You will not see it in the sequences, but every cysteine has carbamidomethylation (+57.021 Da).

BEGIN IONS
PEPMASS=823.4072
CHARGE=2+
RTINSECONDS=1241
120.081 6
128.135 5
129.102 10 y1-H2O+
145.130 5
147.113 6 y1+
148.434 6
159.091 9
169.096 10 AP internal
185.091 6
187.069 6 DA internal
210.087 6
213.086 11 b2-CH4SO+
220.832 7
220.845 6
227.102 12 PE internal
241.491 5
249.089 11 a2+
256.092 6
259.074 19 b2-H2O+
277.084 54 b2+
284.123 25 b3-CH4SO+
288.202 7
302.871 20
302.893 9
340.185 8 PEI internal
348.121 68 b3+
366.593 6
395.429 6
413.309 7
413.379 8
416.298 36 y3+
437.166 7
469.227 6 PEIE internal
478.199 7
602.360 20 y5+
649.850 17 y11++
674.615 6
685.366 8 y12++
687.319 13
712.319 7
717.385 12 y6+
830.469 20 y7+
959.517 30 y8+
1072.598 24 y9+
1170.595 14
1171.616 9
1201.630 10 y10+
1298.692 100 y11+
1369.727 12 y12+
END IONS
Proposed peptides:
1. M(ox)EAPEIELDADLRK, secure
Chemical formula: C69H116N18O26S
Calculated monoisotopic mass: 1644.8029 Da
Error: -1.8 ppm
Bond coverage: 10 of 13
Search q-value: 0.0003
Protein's organism: Mus musculus
Neutral mass: 1644.800 Da

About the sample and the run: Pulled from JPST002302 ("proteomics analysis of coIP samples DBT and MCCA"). Species sampled: Mus musculus. Experimental condition: treatment: anti-MCCA antibody pull-down. Protein digestion was performed with trypsin. Instrument: Q Exactive; fragmentation: HCD.